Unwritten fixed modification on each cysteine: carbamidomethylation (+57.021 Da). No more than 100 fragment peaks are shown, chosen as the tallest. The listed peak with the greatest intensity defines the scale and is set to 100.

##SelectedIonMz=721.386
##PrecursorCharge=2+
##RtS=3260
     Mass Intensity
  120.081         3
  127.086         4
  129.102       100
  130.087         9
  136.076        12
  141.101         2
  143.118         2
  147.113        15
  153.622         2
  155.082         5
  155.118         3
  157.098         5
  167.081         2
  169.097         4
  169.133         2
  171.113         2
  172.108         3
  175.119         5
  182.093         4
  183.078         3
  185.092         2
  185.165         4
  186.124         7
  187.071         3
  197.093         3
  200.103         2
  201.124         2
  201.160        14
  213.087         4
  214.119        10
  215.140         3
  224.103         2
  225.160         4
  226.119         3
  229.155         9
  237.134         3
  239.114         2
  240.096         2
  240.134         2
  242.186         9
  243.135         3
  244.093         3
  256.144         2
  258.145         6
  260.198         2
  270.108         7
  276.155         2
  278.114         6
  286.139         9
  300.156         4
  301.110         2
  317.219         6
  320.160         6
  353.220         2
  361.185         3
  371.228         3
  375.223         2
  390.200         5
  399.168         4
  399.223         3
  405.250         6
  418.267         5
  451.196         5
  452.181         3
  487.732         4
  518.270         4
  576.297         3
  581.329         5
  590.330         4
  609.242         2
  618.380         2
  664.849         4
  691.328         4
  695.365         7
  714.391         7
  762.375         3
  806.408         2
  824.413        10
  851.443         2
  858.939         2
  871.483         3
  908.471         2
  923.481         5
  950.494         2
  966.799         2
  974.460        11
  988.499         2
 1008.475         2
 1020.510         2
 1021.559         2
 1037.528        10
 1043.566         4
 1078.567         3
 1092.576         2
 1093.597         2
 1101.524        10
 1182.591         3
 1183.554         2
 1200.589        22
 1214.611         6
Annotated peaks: {"y1-H2O": 129.102, "y1-NH3": 130.087, "Y immonium": 136.076, "y1": 147.113, "b2-NH3": 225.160, "b2": 242.186, "y2": 260.198, "y3": 317.219, "b3": 405.250, "y4": 418.267, "y5": 581.329, "y11 2+": 664.849, "y6": 695.365, "y7-H2O": 806.408, "y7": 824.413, "y8": 923.481, "y9-NH3": 1020.510, "y9": 1037.528, "b10": 1182.591, "y10-NH3": 1183.554, "y10": 1200.589}
ID: IKYNVENYTGLK - very high
Modifications: none | Calculated monoisotopic mass: 1440.7613 Da | Bonds covered: 11 of 11 | Precursor neutral mass: 1440.757 Da

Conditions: Recorded for this sample: organism: Clostridium kluyveri-dominated enrichment culture; material: cell pellet; medium: mineral medium. Enzyme: trypsin. Instrument = Q Exactive; fragmentation = HCD.